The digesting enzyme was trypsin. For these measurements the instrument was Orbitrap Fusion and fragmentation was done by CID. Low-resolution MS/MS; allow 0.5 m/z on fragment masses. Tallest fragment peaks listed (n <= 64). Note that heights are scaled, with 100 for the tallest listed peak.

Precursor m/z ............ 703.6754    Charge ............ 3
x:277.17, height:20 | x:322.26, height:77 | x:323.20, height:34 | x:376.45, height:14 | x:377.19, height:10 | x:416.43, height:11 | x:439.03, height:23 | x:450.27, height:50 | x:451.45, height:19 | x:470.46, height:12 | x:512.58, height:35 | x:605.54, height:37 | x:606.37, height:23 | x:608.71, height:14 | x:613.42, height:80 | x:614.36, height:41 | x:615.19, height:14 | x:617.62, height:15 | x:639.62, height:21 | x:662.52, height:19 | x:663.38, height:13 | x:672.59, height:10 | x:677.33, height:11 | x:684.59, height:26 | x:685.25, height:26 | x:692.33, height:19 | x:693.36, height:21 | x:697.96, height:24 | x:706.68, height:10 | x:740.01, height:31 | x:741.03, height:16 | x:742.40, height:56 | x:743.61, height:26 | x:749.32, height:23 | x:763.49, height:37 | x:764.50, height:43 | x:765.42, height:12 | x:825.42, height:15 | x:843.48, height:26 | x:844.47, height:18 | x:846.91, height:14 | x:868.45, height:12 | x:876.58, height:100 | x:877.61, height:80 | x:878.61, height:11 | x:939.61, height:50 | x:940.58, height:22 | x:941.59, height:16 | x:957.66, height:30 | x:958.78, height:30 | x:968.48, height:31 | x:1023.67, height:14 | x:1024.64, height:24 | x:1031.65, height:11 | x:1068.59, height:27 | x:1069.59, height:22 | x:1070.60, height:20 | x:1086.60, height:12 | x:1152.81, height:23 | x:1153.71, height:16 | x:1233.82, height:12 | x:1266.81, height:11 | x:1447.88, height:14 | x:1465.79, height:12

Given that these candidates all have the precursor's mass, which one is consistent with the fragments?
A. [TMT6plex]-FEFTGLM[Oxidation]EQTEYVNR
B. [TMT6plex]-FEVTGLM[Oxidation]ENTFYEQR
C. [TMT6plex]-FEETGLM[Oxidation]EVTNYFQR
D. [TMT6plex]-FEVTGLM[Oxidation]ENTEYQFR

Chosen: D ([TMT6plex]-FEVTGLM[Oxidation]ENTEYQFR).

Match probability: 0.99
Assignments:
y2: 322.26
y3: 450.27
y4: 613.42
y5: 742.40
y6: 843.48
y7: 957.66
y8: 1086.60
y9++: 617.62
b1: 377.19
b3: 605.54
b5: 763.49
b6: 876.58
b7: 1023.67
b7++: 512.58
b9: 1266.81
b10++: 684.59
y6-H2O: 825.42
y7-H2O++: 470.46
y8-H2O: 1068.59
y11-H2O++: 693.36
b11-H2O++: 740.01
parent-H2O+++: 697.96
y3 M+1: 451.45
y4 M+1: 614.36
y6 M+1: 844.47
y8-H2O M+1: 1069.59